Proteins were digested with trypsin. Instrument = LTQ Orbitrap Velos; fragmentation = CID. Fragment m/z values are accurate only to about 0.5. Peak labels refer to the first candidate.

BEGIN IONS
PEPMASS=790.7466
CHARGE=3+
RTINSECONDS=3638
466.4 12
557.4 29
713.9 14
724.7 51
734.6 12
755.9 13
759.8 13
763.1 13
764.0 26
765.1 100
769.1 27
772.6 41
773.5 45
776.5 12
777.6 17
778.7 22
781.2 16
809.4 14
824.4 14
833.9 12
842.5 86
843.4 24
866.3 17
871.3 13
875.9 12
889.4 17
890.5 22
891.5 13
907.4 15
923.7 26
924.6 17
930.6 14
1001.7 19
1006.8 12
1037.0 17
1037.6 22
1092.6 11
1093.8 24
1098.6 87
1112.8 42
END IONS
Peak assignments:
| m/z | ion |
|---|---|
| 557.4 | y5 |
| 842.5 | y8 |
| 724.7 | y14++ |
| 809.4 | y16++ |
| 866.3 | y17++ |
| 1001.7 | y20++ |
| 1037.0 | y21++ |
| 1093.8 | y22++ |
| 923.7 | b10 |
| 765.1 | b16++ |
| 907.4 | b19++ |
| 1112.8 | b23++ |
| 755.9 | b16-H2O++ |
| 824.4 | b9 or y8-H2O |
| 843.4 | y8 13C |
| 924.6 | b10 13C |
Call: ALIAN[Deamidated]GVIAVSEGANM[Oxidation]PSTPEAIK - 80%
Observed mass: 2369.218 Da